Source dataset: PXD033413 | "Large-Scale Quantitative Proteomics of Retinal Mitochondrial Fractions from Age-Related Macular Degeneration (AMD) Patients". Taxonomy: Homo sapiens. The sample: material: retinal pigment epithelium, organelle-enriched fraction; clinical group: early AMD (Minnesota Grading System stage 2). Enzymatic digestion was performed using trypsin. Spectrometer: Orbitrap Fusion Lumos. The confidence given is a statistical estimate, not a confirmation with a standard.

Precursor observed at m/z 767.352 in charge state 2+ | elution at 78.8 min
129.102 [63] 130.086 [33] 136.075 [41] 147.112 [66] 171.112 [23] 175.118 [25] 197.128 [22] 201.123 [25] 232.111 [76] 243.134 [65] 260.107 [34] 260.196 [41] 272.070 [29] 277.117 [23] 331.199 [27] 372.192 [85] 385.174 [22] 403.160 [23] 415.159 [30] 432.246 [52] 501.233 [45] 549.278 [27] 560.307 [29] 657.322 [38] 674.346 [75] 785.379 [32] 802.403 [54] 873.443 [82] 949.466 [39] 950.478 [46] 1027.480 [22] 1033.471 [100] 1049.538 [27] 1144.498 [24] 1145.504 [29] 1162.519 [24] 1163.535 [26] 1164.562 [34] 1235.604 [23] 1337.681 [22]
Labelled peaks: 147.112: y1, 260.196: y2, 432.246: y4, 560.307: y5, 674.346: y6, 802.403: y7, 873.443: y8, 1033.471: y9, 1162.519: y10, 372.192: b3, 501.233: b4, 129.102: y1-H2O, 130.086: y1-NH3, 657.322: y6-NH3, 785.379: y7-NH3, 1144.498: y10-H2O, 243.134: internal LE, 415.159: internal NQGD, 1145.504: y10-H2O M+1
Peptide candidates:
1) [-17.0265]-QFLEC[+57.0215]AQNQGDIK (99%)
Modifications: cyclisation to pyroglutamate on the N-terminus and carbamidomethylation on C5
Chemical formula: C65H100N18O23S
Calculated monoisotopic mass: 1532.6929 Da
Matched intensity: 60%
Backbone bonds with an ion: 9 of 12
Neutral mass: 1532.689 Da
Stretches of unproven order: Q1-L3, G10-D11